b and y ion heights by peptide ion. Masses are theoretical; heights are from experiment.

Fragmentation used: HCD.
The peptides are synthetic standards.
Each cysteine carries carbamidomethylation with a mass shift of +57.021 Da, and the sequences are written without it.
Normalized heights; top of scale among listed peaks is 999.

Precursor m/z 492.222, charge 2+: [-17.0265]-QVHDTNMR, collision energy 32
175.119 120 y1
211.108 10 b2
306.159 50 y2
348.167 310 b3
387.172 999 y6++
420.202 90 y3
436.706 20 y7++
463.194 170 b4
521.250 400 y4
564.241 30 b5
636.277 819 y5
678.284 60 b6
773.336 70 y6
809.325 20 b7

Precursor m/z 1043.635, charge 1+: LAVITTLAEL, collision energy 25
185.128 24 b2
261.145 24 y2
284.197 212 b3
332.182 59 y3
397.281 259 b4
445.266 47 y4
498.329 294 b5
546.313 200 y5
599.376 999 b6
647.361 306 y6
712.460 870 b7
760.445 118 y7
783.497 940 b8
859.513 24 y8
912.540 811 b9

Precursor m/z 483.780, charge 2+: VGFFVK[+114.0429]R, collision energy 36
157.097 130 b2
175.119 320 y1
304.166 70 b3
332.200 30 y4++
405.735 20 y5++
417.257 280 y2
516.325 669 y3
663.394 999 y4
810.462 350 y5
867.484 969 y6

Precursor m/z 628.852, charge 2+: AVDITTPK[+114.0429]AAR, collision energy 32
171.113 180 b2
175.119 50 y1
246.156 10 y2
286.140 569 b3
317.193 30 y3
328.696 100 y5++
379.219 40 y6++
399.224 40 b4
429.743 20 y7++
500.271 50 b5
543.799 10 y9++
559.331 20 y4
656.384 689 y5
757.432 410 y6
858.479 999 y7
971.563 190 y8
1086.590 470 y9

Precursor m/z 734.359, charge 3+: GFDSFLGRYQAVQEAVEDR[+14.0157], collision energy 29
189.135 200 y1
205.097 280 b2
304.162 170 y2
320.124 200 b3
407.156 120 b4
430.709 70 y7++
433.204 280 y3
480.243 40 y8++
532.273 370 y4
554.225 80 b5
586.280 100 b10++
603.310 629 y5
621.799 300 b11++
667.309 90 b6
671.333 50 b12++
732.352 759 y6
735.362 50 b13++
739.373 60 y12++
767.884 989 y13++
799.884 60 b14++
824.426 999 y14++
835.402 10 b15++
860.411 909 y7
880.431 110 b8
897.960 470 y15++
941.476 490 y16++
959.479 220 y8
998.990 609 y17++
1030.516 200 y9
1043.495 70 b9
1158.575 20 y10
1171.553 120 b10
1242.590 310 b11
1321.638 10 y11
1341.659 210 b12

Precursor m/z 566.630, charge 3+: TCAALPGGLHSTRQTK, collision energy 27
147.113 30 y1
262.086 220 b2
333.123 80 b3
404.160 50 b4
429.233 10 y7++
517.244 10 b5
542.797 20 y10++
591.323 729 y11++
647.865 210 y12++
683.383 350 y13++
718.902 999 y14++
720.400 20 y6
798.917 50 y15++
857.459 10 y7
1181.639 30 y11

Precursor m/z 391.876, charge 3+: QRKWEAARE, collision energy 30
285.167 104 b2
300.174 62 b4++
304.162 62 y2
364.696 52 b5++
375.199 281 y3
413.262 198 b3
445.230 52 y7++
446.236 999 y4
523.281 125 y8++
575.278 531 y5
599.341 62 b4
761.358 52 y6

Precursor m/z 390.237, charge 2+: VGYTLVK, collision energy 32
147.113 679 y1
157.097 360 b2
246.181 949 y2
320.160 40 b3
359.265 420 y3
421.208 60 b4
460.313 430 y4
534.292 120 b5
623.376 250 y5
680.398 999 y6

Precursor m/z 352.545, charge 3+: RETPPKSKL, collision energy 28
132.102 80 y1
242.629 20 b4++
260.197 60 y2
286.151 170 b2
286.692 20 y5++
335.218 80 y6++
347.229 120 y3
355.203 20 b6++
385.742 10 y7++
387.199 999 b3
398.719 50 b7++
462.767 140 b8++
475.324 120 y4
484.251 20 b4
572.377 350 y5
581.304 10 b5
669.429 50 y6
709.399 130 b6
796.431 40 b7

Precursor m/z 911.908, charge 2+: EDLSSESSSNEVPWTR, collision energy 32
175.119 60 y1
245.077 160 b2
276.167 40 y2
358.161 50 b3
445.193 30 b4
462.246 40 y3
559.299 999 y4
658.367 130 y5
787.410 40 y6
901.453 70 y7
988.485 130 y8
1075.517 170 y9
1162.549 310 y10
1165.449 20 b11
1291.591 130 y11
1378.623 160 y12
1465.655 130 y13